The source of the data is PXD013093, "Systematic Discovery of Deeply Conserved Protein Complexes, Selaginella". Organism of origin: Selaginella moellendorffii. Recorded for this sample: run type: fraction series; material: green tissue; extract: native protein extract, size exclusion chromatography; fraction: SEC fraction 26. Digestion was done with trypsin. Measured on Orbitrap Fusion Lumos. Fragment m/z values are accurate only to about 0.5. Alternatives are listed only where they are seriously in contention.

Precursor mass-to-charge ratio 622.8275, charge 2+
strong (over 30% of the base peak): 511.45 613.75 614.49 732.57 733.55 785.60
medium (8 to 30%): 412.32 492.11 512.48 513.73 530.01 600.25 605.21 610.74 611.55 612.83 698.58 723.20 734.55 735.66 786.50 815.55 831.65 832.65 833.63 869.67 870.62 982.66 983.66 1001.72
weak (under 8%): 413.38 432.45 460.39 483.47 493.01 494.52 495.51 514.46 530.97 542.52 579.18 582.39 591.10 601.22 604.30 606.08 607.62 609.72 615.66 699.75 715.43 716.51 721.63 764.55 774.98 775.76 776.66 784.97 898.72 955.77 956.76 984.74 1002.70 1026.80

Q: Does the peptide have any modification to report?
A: No, none to report.

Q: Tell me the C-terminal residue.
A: K = lysine.

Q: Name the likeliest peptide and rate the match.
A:
1. FAAGISSVMHPK 99%

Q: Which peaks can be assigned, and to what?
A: 512.48 y4, 611.55 y5, 698.58 y6, 785.60 y7, 898.72 y8, 955.77 y9, 1026.80 y10, 460.39 b5, 1001.72 b10, 494.52 y4-H2O, 432.45 a5, 613.75 p-H2O^2, 699.75 y6 iso1, 786.50 y7 iso1, 956.76 y9 iso1, 1002.70 b10 iso1

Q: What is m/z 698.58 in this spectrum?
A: That's y6 at m/z 698.58, in other words the last 6 residues (SVMHPK), charge 1+.